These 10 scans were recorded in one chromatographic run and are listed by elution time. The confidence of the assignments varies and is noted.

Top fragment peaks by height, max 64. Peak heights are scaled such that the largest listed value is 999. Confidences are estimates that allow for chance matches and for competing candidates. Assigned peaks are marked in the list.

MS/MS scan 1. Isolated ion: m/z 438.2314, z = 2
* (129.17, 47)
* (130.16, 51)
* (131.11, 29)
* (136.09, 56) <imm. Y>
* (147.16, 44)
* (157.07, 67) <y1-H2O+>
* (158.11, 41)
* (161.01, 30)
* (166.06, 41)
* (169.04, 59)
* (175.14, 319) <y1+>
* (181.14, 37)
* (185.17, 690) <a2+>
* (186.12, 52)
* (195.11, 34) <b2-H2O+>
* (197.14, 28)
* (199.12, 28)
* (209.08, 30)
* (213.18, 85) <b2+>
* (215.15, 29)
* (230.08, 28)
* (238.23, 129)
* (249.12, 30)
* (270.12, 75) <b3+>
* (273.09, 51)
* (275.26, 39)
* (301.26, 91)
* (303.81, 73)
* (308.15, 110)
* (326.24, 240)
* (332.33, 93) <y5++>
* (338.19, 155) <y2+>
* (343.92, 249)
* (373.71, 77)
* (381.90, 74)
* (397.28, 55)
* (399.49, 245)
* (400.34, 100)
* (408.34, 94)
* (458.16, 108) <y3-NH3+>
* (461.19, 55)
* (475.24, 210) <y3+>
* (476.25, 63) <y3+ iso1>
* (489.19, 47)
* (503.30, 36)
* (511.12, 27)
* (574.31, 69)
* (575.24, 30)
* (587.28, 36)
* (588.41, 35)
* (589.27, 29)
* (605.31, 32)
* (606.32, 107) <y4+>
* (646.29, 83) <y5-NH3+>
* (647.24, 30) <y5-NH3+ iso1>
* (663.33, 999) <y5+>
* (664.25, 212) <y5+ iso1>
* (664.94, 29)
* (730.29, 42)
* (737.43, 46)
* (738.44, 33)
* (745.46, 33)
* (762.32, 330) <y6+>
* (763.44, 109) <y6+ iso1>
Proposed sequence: IVGMHYR
Confidence: firm, 99%
Precursor mass error: -0.1 ppm
Cleavages seen: 6 of 6
Precursor neutral mass: 874.448 Da

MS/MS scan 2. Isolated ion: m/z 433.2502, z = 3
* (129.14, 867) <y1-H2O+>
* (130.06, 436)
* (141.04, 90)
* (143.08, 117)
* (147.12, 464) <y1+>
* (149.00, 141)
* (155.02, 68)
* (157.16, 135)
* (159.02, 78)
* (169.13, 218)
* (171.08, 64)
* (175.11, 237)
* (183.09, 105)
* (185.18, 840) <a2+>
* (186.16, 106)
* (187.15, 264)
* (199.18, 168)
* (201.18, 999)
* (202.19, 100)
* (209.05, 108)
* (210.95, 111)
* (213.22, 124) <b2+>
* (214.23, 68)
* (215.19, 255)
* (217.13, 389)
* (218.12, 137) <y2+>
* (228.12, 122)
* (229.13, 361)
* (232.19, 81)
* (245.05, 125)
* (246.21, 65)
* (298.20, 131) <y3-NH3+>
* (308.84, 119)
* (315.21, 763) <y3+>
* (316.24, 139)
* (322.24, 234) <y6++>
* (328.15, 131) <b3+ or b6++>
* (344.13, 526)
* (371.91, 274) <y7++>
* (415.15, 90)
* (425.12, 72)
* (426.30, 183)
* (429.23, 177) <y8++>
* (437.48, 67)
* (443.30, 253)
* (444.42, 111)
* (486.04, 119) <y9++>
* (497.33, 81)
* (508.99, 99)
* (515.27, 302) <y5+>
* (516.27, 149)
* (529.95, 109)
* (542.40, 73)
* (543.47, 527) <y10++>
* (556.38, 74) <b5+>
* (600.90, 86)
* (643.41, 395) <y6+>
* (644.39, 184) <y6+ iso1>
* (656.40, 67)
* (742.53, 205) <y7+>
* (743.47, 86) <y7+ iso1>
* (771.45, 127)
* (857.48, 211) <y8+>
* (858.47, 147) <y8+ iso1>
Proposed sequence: IVDLDVKAEPAK
Confidence: firm, 99%
Precursor mass error: -0.1 ppm
Cleavages seen: 9 of 11
Precursor neutral mass: 1296.729 Da

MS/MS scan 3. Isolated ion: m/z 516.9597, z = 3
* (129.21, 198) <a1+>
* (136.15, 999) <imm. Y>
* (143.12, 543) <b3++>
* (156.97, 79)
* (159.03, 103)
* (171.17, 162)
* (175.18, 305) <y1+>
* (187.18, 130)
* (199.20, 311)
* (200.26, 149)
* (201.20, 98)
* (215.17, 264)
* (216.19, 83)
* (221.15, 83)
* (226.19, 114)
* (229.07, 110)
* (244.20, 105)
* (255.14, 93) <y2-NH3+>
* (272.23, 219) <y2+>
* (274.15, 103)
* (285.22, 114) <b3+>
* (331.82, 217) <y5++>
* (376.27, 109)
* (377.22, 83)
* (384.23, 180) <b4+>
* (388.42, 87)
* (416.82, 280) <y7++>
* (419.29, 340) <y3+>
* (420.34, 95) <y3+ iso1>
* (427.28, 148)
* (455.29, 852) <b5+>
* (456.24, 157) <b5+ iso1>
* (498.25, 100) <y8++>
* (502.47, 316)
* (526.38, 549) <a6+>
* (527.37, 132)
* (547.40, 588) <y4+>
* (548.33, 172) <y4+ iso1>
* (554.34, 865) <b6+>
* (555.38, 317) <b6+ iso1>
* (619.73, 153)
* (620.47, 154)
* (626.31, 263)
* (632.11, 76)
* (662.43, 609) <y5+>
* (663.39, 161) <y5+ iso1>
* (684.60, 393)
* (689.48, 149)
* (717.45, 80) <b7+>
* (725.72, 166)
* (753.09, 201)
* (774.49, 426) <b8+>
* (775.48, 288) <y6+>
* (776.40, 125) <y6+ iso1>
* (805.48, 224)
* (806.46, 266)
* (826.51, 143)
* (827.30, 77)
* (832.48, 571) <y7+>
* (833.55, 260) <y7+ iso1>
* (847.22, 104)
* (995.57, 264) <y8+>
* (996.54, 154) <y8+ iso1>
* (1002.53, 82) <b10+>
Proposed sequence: RGAVAVYGIDKFPR
Confidence: firm, 99%
Precursor mass error: +0.0 ppm
Cleavages seen: 11 of 13
Precursor neutral mass: 1547.857 Da

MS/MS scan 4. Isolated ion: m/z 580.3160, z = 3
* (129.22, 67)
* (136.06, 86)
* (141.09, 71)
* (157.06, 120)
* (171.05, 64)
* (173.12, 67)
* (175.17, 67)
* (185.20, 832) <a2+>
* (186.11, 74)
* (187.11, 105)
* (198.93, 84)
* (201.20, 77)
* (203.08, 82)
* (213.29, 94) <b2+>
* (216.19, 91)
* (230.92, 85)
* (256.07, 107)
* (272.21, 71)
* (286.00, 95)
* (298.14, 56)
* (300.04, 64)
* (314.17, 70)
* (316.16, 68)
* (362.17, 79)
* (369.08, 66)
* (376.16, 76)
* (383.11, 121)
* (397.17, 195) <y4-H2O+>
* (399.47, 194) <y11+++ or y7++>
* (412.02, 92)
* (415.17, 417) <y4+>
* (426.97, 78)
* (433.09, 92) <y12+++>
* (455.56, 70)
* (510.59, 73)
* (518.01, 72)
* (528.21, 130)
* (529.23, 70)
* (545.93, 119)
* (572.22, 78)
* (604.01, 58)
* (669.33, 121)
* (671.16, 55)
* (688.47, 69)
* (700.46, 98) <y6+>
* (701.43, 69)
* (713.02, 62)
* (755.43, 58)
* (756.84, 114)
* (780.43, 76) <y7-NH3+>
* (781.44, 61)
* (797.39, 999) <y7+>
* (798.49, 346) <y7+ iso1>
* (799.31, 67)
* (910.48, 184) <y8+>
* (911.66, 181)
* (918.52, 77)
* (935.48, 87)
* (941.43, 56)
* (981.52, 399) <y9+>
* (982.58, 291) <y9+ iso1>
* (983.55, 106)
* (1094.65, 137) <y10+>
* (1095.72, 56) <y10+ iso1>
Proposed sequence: VIDDTTIAIPERPGNK
Confidence: firm, 99%
Precursor mass error: +0.0 ppm
Cleavages seen: 8 of 15
Precursor neutral mass: 1737.926 Da

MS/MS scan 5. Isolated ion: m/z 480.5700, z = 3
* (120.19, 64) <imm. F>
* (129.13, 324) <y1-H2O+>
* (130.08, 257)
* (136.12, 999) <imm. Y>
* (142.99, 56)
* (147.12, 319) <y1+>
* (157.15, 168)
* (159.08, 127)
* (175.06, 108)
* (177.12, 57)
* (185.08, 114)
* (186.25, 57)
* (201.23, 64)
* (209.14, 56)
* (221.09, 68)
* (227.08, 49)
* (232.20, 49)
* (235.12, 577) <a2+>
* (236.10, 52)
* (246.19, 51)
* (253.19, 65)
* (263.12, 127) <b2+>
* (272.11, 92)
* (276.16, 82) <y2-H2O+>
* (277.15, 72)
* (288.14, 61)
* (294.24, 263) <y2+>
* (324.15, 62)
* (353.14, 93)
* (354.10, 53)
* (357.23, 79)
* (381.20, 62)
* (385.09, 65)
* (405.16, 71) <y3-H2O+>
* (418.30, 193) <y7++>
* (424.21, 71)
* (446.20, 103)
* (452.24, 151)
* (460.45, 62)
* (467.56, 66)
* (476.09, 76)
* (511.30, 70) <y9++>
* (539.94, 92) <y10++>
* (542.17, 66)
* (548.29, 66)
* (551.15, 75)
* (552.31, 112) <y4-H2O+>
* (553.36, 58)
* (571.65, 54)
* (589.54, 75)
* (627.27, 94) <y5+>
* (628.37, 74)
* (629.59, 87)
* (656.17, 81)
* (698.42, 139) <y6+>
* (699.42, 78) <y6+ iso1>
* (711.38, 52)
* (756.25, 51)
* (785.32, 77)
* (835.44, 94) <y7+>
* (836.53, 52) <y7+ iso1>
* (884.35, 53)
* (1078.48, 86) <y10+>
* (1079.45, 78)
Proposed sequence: VYVGADHAGFEFK
Confidence: firm, 99%
Precursor mass error: +0.0 ppm
Cleavages seen: 8 of 12
Precursor neutral mass: 1438.688 Da

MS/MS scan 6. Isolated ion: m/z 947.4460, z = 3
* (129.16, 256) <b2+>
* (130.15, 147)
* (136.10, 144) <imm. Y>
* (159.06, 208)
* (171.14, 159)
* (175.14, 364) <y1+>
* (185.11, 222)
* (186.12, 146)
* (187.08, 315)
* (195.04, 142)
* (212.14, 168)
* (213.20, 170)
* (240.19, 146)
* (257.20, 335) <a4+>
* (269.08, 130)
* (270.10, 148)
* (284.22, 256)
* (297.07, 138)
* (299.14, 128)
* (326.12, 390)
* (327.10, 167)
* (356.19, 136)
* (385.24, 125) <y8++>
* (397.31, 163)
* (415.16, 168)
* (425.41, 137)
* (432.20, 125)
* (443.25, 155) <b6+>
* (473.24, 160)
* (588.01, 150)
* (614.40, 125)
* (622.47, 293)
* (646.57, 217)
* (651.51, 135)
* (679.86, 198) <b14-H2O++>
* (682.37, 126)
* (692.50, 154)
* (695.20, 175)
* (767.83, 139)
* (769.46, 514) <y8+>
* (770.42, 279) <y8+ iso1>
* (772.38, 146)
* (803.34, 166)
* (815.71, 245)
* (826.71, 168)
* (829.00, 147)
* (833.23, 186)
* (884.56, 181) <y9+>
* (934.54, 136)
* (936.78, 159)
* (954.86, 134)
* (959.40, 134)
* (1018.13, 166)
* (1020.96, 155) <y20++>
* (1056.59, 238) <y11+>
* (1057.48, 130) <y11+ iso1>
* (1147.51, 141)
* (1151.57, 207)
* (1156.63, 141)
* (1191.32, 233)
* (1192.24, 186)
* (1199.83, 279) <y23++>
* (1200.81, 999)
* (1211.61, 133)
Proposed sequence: AGGVSAPPYDSFNLGDHVGDDPAAVAANR
Confidence: good, 90%
Precursor mass error: +0.0 ppm
Cleavages seen: 7 of 28
Precursor neutral mass: 2839.316 Da

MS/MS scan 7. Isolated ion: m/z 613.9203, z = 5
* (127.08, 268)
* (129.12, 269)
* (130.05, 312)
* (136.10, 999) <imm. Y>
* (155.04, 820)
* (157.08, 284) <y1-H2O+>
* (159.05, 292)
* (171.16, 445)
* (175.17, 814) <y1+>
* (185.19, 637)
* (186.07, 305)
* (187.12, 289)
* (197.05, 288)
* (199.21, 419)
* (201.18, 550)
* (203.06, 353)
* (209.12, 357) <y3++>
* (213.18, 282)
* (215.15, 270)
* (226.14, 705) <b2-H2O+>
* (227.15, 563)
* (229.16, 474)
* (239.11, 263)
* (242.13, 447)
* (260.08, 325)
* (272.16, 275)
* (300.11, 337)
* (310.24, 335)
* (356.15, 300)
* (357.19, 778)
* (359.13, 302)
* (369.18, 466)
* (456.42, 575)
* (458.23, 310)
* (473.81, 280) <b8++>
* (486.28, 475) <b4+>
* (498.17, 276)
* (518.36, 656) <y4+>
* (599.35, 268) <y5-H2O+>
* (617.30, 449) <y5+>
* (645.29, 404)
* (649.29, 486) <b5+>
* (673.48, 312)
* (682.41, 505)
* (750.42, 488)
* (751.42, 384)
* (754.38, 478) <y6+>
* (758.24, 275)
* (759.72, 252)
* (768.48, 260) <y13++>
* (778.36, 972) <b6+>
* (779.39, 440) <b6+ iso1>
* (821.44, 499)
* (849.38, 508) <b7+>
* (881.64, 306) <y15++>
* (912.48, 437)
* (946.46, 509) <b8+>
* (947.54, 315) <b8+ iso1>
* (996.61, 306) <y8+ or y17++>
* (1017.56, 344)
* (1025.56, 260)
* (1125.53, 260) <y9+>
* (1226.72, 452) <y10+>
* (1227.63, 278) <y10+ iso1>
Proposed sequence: SREIYEAPGAMVLITAHTELEHVTLER
Confidence: firm, 99%
Precursor mass error: -0.0 ppm
Cleavages seen: 14 of 26
Precursor neutral mass: 3064.565 Da

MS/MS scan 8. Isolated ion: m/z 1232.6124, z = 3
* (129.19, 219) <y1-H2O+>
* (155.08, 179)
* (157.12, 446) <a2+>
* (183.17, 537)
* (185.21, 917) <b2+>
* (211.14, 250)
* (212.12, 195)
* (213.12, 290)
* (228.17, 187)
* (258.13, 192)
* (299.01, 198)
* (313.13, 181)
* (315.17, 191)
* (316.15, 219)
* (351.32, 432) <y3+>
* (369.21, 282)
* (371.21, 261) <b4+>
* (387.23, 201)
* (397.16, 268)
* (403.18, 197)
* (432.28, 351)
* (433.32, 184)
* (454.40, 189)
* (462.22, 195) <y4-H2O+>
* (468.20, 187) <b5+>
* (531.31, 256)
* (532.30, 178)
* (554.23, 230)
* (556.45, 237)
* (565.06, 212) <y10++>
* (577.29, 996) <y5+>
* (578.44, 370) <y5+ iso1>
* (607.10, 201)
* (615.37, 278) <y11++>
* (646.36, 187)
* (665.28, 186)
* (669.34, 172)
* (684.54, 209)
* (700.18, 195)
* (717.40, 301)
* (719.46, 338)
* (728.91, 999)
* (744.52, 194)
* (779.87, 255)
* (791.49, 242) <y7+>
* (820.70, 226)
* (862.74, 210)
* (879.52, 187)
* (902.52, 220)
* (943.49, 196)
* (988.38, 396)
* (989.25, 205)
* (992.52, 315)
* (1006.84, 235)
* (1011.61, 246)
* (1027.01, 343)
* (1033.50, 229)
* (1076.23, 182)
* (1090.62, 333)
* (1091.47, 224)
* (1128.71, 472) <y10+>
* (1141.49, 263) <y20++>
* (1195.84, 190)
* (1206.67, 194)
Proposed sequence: LAEGPIAESFVEGDRNPPVFDPETHTVTLPEGFK
Confidence: good, 90%
Precursor mass error: -0.0 ppm
Cleavages seen: 9 of 33
Precursor neutral mass: 3694.815 Da

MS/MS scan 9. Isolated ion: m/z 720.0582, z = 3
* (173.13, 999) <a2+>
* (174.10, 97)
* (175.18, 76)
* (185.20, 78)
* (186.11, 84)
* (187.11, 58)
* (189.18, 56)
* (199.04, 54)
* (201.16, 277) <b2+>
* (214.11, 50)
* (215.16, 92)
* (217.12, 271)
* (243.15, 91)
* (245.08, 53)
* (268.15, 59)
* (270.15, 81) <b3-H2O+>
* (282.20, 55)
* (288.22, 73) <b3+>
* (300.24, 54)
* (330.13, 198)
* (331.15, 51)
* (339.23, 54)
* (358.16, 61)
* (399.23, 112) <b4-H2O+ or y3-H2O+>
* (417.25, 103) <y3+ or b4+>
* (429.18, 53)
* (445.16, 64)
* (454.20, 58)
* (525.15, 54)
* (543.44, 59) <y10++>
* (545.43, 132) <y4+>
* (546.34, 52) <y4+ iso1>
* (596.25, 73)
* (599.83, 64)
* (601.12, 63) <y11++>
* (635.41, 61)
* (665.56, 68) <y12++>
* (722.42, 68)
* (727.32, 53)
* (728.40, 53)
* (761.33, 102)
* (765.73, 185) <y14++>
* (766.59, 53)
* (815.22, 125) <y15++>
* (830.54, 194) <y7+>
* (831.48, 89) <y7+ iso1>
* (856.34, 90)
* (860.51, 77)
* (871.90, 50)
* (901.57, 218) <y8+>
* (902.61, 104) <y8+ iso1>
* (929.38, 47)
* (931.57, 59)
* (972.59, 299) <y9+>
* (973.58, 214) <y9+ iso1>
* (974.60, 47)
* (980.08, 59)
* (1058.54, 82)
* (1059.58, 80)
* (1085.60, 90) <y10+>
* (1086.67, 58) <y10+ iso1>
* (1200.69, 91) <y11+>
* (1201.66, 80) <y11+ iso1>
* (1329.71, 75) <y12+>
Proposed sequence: SISEIVSLEDIAAGIDKLER
Confidence: firm, 99%
Precursor mass error: -0.0 ppm
Cleavages seen: 11 of 19
Precursor neutral mass: 2157.153 Da

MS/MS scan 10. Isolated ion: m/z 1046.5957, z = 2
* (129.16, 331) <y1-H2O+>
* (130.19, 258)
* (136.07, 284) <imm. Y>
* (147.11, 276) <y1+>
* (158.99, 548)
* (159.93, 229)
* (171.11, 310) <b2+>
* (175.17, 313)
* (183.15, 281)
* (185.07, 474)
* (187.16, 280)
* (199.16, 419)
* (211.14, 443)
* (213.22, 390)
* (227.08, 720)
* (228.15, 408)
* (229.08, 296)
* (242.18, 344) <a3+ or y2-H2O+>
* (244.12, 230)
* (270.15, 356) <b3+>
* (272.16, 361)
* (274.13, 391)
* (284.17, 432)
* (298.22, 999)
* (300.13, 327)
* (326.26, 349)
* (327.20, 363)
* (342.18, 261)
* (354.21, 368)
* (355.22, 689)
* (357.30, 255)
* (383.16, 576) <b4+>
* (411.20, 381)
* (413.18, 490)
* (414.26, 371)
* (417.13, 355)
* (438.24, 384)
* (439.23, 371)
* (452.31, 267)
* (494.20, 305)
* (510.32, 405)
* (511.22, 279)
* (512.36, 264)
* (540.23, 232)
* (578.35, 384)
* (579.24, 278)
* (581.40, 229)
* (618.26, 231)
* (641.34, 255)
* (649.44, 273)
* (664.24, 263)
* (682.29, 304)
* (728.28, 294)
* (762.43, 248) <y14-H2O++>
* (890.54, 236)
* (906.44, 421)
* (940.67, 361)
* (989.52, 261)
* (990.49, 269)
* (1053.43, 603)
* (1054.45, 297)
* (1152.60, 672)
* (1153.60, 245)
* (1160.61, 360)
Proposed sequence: VAVLAPQGLDYVIGFFAAIK
Confidence: tentative, 60%
Precursor neutral mass: 2091.177 Da

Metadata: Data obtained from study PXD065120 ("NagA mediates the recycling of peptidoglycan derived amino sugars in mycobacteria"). Source species: Mycolicibacterium smegmatis. The sample: material: whole cells; medium: Middlebrook 7H9; time: mid-exponential phase (OD600 0.8); genotype: wild type. Digested with trypsin. Analysis was carried out on Orbitrap Fusion. MS2 resolution: low (0.5 m/z tolerance).